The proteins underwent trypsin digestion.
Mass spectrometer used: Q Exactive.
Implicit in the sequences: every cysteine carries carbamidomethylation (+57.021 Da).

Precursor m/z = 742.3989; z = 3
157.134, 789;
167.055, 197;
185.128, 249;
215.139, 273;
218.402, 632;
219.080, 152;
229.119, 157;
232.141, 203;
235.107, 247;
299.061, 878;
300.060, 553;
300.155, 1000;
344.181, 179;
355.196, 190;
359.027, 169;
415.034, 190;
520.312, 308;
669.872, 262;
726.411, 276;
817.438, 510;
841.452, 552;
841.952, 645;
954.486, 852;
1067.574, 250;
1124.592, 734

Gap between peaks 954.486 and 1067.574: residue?
Taking the difference yields 113.088, in agreement with leucine or isoleucine (L/I), residue mass 113.084.

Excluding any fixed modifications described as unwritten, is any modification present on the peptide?
Modifications to report: none.

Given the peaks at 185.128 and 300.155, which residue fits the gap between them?
That is a gap of 115.027, so it matches aspartate (D) (residue mass 115.027).

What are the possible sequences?
1) LADMLTEITLGLHACLQLGR (prob. 0.99)

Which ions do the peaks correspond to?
{"300.155": "b3", "954.486": "y8", "157.134": "a2", "1124.592": "y10", "841.952": "y15^2 13C", "841.452": "y15^2", "817.438": "y7", "726.411": "y13^2", "215.139": "internal LT", "669.872": "y12^2", "1067.574": "y9", "185.128": "b2", "232.141": "y2", "344.181": "internal LTE"}